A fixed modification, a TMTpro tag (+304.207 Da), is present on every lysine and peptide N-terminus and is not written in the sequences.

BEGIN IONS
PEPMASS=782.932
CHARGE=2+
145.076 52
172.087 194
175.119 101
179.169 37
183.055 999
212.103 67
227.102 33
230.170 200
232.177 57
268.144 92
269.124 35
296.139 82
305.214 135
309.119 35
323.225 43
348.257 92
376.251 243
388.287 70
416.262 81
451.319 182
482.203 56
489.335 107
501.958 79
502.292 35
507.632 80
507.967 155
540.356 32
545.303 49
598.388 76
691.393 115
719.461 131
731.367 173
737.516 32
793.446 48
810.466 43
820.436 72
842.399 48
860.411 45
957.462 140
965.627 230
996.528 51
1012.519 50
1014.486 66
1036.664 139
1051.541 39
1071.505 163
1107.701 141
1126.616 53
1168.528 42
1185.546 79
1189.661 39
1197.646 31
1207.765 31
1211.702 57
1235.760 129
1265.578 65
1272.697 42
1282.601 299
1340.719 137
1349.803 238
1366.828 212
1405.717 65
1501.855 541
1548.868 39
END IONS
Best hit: AISDEM(+15.99)FK
How sure: highly likely, 90%
Modified residues: oxidation on M6 | Chemical formula: C57[13C]14H115N11[15N]4O21S | Protein: Dystonin (Dst, Q91ZU6) | Position in protein: 1240-1247 | Organism: Mus musculus
Peaks accounted for: 305.214 = whole tag, 348.257 = a1, 376.251 = b1, 451.319 = y1, 489.335 = b2, 598.388 = y2, 691.393 = b4, 810.466 = y4-64, 820.436 = b5, 1012.519 = y6-64

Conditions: The material is from Mus musculus. Experimental condition: strain: C57BL/6J; genotype: wild type; mixed in run: ages 6, 15, 24 and 30 months. Proteins were cut into peptides with trypsin. The mass spectrometer was Orbitrap Fusion Lumos.